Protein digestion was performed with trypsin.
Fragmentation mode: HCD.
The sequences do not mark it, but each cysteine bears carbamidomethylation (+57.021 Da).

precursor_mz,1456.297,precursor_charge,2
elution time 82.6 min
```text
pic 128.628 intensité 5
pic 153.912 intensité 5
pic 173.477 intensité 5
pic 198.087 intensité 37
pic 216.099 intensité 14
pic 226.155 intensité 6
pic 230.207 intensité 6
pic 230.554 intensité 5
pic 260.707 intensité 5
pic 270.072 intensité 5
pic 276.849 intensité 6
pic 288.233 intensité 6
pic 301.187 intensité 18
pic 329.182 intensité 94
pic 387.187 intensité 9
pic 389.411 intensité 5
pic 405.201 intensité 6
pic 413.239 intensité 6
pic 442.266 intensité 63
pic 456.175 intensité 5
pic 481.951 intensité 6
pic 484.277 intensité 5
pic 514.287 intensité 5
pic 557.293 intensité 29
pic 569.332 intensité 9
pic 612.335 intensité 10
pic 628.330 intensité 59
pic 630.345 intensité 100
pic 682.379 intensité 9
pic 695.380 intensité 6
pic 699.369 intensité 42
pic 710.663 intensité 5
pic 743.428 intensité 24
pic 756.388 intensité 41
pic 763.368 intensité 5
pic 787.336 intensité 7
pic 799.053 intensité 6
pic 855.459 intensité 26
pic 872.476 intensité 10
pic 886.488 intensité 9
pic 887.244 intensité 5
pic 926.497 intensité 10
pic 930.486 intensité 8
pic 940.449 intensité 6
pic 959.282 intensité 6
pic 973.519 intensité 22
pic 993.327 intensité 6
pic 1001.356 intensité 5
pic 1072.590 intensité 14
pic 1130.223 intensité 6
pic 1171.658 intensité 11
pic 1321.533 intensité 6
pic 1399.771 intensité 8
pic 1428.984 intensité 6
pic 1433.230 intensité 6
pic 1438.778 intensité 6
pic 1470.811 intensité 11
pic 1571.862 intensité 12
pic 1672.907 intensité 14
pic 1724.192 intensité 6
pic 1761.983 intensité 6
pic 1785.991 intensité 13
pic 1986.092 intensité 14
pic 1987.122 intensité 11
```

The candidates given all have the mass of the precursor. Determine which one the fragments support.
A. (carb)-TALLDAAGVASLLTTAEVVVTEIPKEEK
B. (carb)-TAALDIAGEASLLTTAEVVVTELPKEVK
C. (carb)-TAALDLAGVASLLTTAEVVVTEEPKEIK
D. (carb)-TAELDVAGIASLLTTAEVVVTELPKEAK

Option: A; peptide: (carb)-TALLDAAGVASLLTTAEVVVTEIPKEEK.

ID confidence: near certain, 99%
Ion assignments: 405.201 -> y3, 630.345 -> y5, 743.428 -> y6, 872.476 -> y7, 973.519 -> y8, 1072.590 -> y9, 1171.658 -> y10, 1399.771 -> y12, 1470.811 -> y13, 1571.862 -> y14, 1672.907 -> y15, 1785.991 -> y16, 1986.092 -> y18, 216.099 -> b2, 329.182 -> b3, 442.266 -> b4, 557.293 -> b5, 628.330 -> b6, 699.369 -> b7, 756.388 -> b8, 855.459 -> b9, 926.497 -> b10, 387.187 -> y3-18, 612.335 -> y5-18, 198.087 -> b2-18, 301.187 -> a3, 226.155 -> internal-PK, 413.239 -> internal-ALLD